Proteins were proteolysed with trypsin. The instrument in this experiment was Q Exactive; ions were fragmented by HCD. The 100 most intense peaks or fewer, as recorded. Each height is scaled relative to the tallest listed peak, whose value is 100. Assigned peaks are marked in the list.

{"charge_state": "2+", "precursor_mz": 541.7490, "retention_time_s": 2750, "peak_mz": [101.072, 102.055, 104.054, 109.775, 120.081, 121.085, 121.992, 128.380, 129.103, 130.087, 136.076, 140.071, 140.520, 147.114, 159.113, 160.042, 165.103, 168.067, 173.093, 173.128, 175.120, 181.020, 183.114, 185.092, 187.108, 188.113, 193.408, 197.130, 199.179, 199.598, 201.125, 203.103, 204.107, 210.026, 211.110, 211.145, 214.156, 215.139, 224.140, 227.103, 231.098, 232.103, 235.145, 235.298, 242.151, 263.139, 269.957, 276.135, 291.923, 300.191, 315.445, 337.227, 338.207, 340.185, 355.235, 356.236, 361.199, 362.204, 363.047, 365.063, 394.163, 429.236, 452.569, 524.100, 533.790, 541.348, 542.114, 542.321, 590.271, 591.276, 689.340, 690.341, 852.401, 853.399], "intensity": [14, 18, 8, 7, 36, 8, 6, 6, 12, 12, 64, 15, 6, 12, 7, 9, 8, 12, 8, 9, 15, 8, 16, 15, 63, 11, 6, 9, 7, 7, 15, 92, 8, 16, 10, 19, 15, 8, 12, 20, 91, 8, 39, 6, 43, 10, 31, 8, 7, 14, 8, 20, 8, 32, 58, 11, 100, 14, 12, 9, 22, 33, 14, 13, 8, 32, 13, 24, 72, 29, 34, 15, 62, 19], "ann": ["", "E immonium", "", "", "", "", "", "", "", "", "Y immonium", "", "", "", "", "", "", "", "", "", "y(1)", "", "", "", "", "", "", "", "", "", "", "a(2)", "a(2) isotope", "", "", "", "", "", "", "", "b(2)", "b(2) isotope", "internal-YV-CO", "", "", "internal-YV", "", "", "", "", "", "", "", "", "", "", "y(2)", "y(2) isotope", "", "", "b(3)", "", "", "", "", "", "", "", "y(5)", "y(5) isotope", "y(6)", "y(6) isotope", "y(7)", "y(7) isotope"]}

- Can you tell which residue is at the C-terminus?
  R (arginine).

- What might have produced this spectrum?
  TEYVGGDWR
Confidence in the match: 0.99

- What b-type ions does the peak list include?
  b2 and b3.

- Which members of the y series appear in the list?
  y1, y2, y5, y6 and y7.